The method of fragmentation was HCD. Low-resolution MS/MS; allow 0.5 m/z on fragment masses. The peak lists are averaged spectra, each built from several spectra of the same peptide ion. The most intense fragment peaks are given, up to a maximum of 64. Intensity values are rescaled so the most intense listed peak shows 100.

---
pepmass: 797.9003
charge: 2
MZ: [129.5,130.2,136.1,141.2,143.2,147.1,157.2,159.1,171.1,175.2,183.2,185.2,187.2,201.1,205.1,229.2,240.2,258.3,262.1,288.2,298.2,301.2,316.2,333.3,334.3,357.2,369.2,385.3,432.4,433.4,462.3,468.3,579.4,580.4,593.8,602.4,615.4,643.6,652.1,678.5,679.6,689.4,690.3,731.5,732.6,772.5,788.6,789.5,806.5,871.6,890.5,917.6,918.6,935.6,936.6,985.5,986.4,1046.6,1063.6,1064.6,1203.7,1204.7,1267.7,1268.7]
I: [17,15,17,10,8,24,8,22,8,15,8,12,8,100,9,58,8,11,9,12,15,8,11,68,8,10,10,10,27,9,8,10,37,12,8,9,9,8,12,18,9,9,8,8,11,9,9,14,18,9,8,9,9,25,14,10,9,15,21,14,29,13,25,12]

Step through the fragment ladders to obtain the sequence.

Given a precursor m/z of 797.9003 and a charge of 2+, the neutral mass equals 1593.786 Da.

Start at 19.018 (water plus a proton) and follow the y series from the C-terminus:
y1 147.1: +128.1 = K/Q
y2 333.3: +186.2 = W
y3 432.4: +99.1 = V
y4 579.4: +147.0 = F
y5 678.5: +99.1 = V
y6 806.5: +128.0 = K/Q
y7 935.6: +129.1 = E
y8 1063.6: +128.0 = K/Q
y10 1267.7: +204.1 = perhaps C + T, or F + G, or G + M(+15.99) (order unknown)
Mass difference, last y ion to MH+: 327.1 = an unresolved gap

Starting from a proton (1.007), the b series reads from the N-terminus:
b2 229.2: +228.2 = perhaps D + L/I, or E + V, or M + P, or N + N (order unknown)
b 385.3: +156.1 = perhaps R, or G + V (order unknown)

Joining the ladders at b 229.2 and y 1267.7: 98.9 = V
Joining the ladders at b 385.3 and y 1267.7: 57.2 = G
Joining the ladders at b 385.3 and y 1063.6: 146.9 = perhaps F, or M(+15.99)

These singly charged ions give only part of the sequence: [gap 228.2]VG[gap 146.9](K/Q)E(K/Q)VFVW(K/Q).

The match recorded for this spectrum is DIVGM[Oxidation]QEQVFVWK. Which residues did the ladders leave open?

228.2 = DI (calculated 228.111)
146.9 = M[Oxidation] (calculated 147.035)
Calculated mass 1593.786 Da; observed 1593.786 Da.

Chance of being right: 99%
Assignments: 130.2 -> y1-NH3+; 147.1 -> y1+; 159.1 -> imm W; 201.1 -> a2+; 229.2 -> b2+; 316.2 -> y2-NH3+; 333.3 -> y2+; 357.2 -> a4+; 385.3 -> b4+; 432.4 -> y3+; 433.4 -> y3+ isotope; 468.3 -> y7++; 579.4 -> y4+; 580.4 -> y4+ isotope; 678.5 -> y5+; 679.6 -> y5+ isotope; 731.5 -> y12-H2O++; 806.5 -> y6+; 917.6 -> y7-H2O+ or b8+; 918.6 -> y7-NH3+; 935.6 -> y7+; 936.6 -> y7+ isotope; 1046.6 -> y8-NH3+; 1063.6 -> y8+; 1064.6 -> y8+ isotope; 1267.7 -> y10+; 1268.7 -> y10+ isotope